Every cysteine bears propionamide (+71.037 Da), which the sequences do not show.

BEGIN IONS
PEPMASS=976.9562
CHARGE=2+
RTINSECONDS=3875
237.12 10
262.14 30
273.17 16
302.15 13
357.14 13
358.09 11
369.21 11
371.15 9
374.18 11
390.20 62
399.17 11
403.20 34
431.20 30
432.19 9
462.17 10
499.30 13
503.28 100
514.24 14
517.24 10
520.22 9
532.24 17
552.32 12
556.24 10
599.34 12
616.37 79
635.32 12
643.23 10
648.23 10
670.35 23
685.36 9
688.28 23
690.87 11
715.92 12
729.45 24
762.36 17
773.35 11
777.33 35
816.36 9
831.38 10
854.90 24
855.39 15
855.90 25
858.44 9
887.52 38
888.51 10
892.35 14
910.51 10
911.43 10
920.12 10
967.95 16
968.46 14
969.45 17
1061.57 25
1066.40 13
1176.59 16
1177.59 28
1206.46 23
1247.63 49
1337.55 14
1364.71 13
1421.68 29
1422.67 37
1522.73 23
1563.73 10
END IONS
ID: MLGETCADCGTILLQDK, probability 99%
Chemical formula: C80H137N21O29S3
Monoisotopic mass: 1951.9053 Da
Mass error: -3.8 ppm
Matched intensity: 65%
Cleavages seen: 14 of 16
Ion assignments: y4 at 503.28 | y5 at 616.37 | y3 at 390.20 | y11 at 1247.63 | y8 at 887.52 | y12 isotope at 1422.67 | b7 at 777.33 | a4 at 403.20 | b4 at 431.20 | y2 at 262.14 | y12 at 1421.68 | y9 at 1061.57 | y6 at 729.45 | y15++ at 854.90 | b6-H2O at 688.28 | y13 at 1522.73 | b11-H2O at 1206.46 | b5 at 532.24 | y10 at 1176.59 | parent-H2O++ at 967.95 | b5-H2O at 514.24 | b8 at 892.35 | parent-NH3++ at 968.46 | b12 at 1337.55 | b3 at 302.15 | b9 at 1066.40 | y5-NH3 at 599.34 | b14 at 1563.73 | y16++ at 911.43

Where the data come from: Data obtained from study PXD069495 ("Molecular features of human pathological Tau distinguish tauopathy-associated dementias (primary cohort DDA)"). Source species: Homo sapiens. Experimental condition: material: cerebral cortex; clinical group: Alzheimer disease; extract: sarkosyl-insoluble fraction. Proteolytic enzyme: trypsin. The instrument used was timsTOF Pro.